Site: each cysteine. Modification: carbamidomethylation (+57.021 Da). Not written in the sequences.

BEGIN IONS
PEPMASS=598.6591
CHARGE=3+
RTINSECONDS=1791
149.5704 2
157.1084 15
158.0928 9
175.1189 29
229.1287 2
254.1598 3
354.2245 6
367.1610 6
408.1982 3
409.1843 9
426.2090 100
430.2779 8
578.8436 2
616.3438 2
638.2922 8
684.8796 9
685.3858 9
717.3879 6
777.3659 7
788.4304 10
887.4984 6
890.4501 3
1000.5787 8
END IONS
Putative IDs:
1. RPGDPDRIVATGELAAR - 0.99
Formula: C75H128N26O25 | Theoretical neutral mass: 1792.9544 Da | Precursor mass error: +0.6 ppm | Share of listed intensity explained: 97% | Bond coverage: 10 of 16 | Stretches of unproven order: R1-P2, G3-D4, P5-D6, G12-E13, L14-A16
Labelled peaks:
426.2090	b4
175.1189	y1
157.1084	y1-H2O
788.4304	y8
685.3858	y13 2+ isotope
684.8796	y13 2+
409.1843	b4-NH3
158.0928	y1-NH3
430.2779	y4
638.2922	b6
1000.5787	y10
777.3659	b7-NH3
367.1610	internal PGDP
887.4984	y9
717.3879	y7
254.1598	b2
408.1982	b4-H2O
890.4501	b8-NH3
229.1287	y2-NH3
616.3438	y6
578.8436	y11 2+

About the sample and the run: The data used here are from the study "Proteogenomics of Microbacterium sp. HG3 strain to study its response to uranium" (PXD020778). Taxonomy: Microbacterium sp. The sample: strain: HG3. Cleaved with trypsin. The data come from Q Exactive HF.